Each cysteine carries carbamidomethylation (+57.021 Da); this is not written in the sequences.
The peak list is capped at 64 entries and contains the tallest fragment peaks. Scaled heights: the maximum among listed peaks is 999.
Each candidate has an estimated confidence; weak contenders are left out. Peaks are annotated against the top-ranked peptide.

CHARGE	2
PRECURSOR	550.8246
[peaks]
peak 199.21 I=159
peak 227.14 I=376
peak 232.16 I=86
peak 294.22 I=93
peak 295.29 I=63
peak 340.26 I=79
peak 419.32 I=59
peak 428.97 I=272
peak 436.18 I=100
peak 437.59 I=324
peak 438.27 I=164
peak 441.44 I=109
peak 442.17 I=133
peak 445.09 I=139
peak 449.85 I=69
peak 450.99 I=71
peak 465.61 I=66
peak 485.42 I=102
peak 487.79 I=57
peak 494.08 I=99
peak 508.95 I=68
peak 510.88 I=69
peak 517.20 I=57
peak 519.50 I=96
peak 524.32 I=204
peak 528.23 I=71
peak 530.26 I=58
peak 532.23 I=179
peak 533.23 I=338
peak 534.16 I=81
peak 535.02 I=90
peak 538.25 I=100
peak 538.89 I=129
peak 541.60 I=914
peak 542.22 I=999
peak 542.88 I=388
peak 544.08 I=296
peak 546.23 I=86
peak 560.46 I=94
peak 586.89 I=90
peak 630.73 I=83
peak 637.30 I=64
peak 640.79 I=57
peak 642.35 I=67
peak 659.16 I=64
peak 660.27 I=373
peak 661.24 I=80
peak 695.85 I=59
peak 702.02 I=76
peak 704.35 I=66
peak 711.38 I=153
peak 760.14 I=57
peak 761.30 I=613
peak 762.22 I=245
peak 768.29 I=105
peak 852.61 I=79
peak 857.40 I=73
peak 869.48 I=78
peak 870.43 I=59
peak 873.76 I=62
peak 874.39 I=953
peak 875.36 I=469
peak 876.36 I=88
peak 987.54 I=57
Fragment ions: 199.21: a2, 227.14: b2, 232.16: y2, 340.26: b3, 437.59: y8^2+, 445.09: y4, 528.23: y5-H2O, 538.25: b5-NH3, 542.22: p-H2O^2+, 546.23: y5, 642.35: y6-H2O, 660.27: y6, 661.24: y6 13C, 761.30: y7, 762.22: y7 13C, 857.40: y8-NH3, 869.48: b8, 874.39: y8, 875.36: y8 13C, 987.54: y9
Peptide candidates:
- ILLTNTNVGR (confident, 99%)
Elemental formula: C47H85N15O15; Calculated monoisotopic mass: 1099.6350 Da; Error: -0.3 ppm; Matched intensity: 49%; Bond coverage: 7 of 9; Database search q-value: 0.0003; Protein: Mevalonate kinase (KP509_05G009600, A0A8T2US74); Protein positions: 237-246; Taxon: Ceratopteris richardii; Precursor neutral mass: 1099.635 Da; Order taken from the database: N7-V8, G9-R10

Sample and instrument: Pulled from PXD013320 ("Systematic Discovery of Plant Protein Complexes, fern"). Sample from Ceratopteris richardii. Experimental condition: run type: fraction series; material: frond extract; extract: native extract, size exclusion chromatography. Digestion of the proteins employed trypsin. MS/MS acquired on Orbitrap Fusion. Fragments were measured at unit resolution, so match them within 0.5 m/z.